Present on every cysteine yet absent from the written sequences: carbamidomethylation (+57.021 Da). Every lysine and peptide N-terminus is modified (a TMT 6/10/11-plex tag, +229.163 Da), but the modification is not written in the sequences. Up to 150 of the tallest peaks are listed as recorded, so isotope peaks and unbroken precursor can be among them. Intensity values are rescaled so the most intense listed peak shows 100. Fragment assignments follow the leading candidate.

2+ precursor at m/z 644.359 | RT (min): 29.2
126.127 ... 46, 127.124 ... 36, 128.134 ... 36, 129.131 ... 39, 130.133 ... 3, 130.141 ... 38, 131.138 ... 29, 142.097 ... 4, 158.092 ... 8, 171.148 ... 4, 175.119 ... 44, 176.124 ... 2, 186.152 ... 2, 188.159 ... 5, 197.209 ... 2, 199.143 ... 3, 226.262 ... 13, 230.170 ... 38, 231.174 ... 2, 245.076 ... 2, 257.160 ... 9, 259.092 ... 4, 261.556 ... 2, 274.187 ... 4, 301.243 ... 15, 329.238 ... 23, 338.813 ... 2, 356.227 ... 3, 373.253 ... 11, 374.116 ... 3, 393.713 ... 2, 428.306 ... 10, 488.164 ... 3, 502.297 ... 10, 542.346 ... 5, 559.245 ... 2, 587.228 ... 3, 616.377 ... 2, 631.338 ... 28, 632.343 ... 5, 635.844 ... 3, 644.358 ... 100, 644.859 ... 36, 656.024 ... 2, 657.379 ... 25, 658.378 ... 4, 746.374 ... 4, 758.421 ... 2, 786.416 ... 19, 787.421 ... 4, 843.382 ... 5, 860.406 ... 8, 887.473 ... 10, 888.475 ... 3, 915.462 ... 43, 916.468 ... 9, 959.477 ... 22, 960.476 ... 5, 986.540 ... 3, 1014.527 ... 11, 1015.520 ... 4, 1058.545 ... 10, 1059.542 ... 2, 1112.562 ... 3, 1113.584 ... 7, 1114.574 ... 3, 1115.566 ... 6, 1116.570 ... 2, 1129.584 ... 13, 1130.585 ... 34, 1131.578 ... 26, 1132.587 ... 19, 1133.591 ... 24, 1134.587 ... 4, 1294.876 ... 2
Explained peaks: 175.119 -> y1+ | 274.187 -> y2+ | 373.253 -> y3+ | 502.297 -> y4+ | 631.338 -> y5+ | 860.406 -> y7+ | 959.477 -> y8+ | 329.238 -> b1+ | 428.306 -> b2+ | 542.346 -> b3+ | 657.379 -> b4+ | 786.416 -> b5+ | 915.462 -> b6+ | 1014.527 -> b7+ | 158.092 -> y1-NH3+ | 257.160 -> y2-NH3+ | 356.227 -> y3-NH3+ | 843.382 -> y7-NH3+ | 301.243 -> a1+ | 758.421 -> a5+ | 635.844 -> precursor-NH3++ | 644.358 -> precursor++ | 171.148 -> internal VV-CO | 199.143 -> internal VV | 245.076 -> internal DE | 259.092 -> internal EE | 374.116 -> internal DEE | 488.164 -> internal NDEE | 230.170 -> tag ion | 126.127 -> tag reporter | 127.124 -> tag reporter | 128.134 -> tag reporter | 129.131 -> tag reporter | 130.133 -> tag reporter | 130.141 -> tag reporter | 131.138 -> tag reporter | 176.124 -> y1+ iso1 | 231.174 -> tag ion iso1 | 632.343 -> y5+ iso1 | 644.859 -> precursor++ iso1 | 658.378 -> b4+ iso1 | 787.421 -> b5+ iso1 | 916.468 -> b6+ iso1 | 960.476 -> y8+ iso1
Shortlist:
1. VVNDEEVVR: 99%
Modifications: only the fixed ones; Backbone bonds with an ion: 8 of 8; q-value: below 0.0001; From protein: Small subunit processome component 20 homolog (UTP20, O75691); Protein positions: 1812-1820; Order not shown by the fragments: none

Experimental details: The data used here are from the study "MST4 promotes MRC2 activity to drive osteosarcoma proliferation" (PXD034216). Derived from Homo sapiens. Sample conditions: strain: SaOS-2; material: osteosarcoma cells; tmt mix: MST4 overexpression and empty vector control, three replicates each. Protein digestion was performed with trypsin. Acquired on Orbitrap Fusion with HCD.